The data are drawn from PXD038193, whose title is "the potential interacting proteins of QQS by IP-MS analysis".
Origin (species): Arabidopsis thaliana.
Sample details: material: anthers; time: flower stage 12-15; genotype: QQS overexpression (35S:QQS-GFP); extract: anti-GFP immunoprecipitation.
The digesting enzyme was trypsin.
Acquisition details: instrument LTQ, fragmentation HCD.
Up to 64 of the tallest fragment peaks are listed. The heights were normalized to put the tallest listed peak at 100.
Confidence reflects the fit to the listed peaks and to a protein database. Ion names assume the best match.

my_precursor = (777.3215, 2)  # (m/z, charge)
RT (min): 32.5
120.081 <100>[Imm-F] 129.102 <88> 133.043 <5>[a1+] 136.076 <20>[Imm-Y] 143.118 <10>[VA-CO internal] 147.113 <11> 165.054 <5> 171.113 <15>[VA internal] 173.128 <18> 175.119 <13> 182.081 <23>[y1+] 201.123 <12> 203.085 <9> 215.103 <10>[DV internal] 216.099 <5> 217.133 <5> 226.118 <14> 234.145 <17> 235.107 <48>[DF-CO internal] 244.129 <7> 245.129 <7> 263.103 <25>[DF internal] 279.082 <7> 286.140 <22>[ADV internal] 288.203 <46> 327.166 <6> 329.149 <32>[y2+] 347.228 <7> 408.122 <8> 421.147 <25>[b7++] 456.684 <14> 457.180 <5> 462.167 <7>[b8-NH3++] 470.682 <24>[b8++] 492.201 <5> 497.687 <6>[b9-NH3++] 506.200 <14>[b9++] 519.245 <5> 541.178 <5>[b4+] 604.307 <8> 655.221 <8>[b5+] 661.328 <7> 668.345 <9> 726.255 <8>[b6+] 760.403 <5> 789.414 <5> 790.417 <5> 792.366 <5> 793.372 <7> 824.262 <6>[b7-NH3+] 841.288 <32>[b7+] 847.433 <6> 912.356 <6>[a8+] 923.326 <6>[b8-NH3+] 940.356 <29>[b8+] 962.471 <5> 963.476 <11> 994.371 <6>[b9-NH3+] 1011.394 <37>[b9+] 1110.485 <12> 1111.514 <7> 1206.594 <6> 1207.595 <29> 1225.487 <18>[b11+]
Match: C[Carbamidomethyl]ENHNADVAVDFY (confidence 99%)
Modifications: carbamidomethylation on C1; Calculated mass: 1552.6253 Da; Share of listed intensity explained: 55%; Backbone bonds with an ion: 8 of 12; Observed mass: 1552.628 Da; Peptide ends: one end was not made by the enzyme; Order taken from the database: C1-H4, V10-D11